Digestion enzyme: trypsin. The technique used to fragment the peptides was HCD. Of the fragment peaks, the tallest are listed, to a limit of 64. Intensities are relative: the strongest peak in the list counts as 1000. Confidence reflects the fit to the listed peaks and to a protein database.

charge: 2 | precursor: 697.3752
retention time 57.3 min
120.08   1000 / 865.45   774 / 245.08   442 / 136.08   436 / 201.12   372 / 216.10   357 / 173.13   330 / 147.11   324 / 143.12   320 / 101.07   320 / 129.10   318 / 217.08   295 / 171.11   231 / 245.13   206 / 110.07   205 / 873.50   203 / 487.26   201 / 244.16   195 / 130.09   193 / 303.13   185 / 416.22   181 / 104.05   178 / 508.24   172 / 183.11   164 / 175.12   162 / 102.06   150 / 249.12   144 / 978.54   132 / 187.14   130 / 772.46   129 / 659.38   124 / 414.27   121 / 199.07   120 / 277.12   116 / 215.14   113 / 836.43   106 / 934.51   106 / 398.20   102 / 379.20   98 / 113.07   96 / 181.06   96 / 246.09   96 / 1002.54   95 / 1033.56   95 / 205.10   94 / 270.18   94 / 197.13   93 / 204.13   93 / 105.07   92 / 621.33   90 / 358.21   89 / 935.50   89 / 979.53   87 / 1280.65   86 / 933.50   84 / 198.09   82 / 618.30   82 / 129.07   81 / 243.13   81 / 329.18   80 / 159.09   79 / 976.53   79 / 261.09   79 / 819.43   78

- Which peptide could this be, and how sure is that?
  - ISSQLPFIEMTK (secure, 99%)

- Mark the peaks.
  101.07 -> immonium Q | 102.06 -> immonium E | 104.05 -> immonium M | 120.08 -> immonium F | 129.10 -> y1-H2O | 130.09 -> y1-NH3 | 147.11 -> y1 | 173.13 -> a2 | 183.11 -> b2-H2O | 201.12 -> b2 | 303.13 -> internal-SSQ | 329.18 -> internal-SQL | 358.21 -> internal-LPF | 379.20 -> y3 | 398.20 -> b4-H2O | 416.22 -> b4 | 487.26 -> internal-PFIE | 508.24 -> y4 | 618.30 -> internal-PFIEM | 621.33 -> y5 | 865.45 -> y7 | 978.54 -> y8 | 1280.65 -> y11

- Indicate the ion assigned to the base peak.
  Peak m/z 120.08 -> immonium F: the immonium ion of phenylalanine.

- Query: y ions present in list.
  y1, y3, y4, y5, y7, y8 and y11.

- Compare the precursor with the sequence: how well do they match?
  The deviation from the calculated m/z of 697.3734 is +2.6 ppm.